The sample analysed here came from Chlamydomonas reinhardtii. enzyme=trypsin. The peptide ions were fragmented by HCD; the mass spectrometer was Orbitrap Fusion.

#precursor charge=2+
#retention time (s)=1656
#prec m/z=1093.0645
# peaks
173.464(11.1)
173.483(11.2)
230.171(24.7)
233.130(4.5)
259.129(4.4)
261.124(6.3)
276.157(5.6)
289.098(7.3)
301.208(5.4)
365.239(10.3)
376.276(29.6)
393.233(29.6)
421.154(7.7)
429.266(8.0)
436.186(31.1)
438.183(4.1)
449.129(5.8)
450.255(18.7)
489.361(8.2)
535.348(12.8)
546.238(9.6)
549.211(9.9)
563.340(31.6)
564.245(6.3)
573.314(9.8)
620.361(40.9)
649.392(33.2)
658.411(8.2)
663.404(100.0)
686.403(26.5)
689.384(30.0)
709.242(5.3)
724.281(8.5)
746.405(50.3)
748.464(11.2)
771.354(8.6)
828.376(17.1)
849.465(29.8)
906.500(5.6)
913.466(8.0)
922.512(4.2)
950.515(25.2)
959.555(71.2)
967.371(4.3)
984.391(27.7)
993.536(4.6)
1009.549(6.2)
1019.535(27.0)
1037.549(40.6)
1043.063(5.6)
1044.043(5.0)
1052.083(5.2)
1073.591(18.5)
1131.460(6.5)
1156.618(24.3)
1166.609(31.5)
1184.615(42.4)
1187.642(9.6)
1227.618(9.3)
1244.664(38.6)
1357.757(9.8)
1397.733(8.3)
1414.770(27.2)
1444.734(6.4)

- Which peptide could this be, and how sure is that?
  (tmt)-YGLGC(triox)GIGNNPNVC(cam)LK(tmt)
Est. probability: 0.90

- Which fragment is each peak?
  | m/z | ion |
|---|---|
| 230.171 | intact tag |
| 365.239 | a1 |
| 376.276 | y1 |
| 393.233 | b1 |
| 450.255 | b2 |
| 489.361 | y2 |
| 535.348 | a3 |
| 563.340 | b3 |
| 620.361 | b4 |
| 649.392 | y3 |
| 748.464 | y4 |
| 771.354 | b5 |
| 828.376 | b6 |
| 959.555 | y6 |
| 1073.591 | y7 |
| 1187.642 | y8 |
| 1244.664 | y9 |
| 1357.757 | y10 |
| 1397.733 | y11-NH3 |
| 1414.770 | y11 |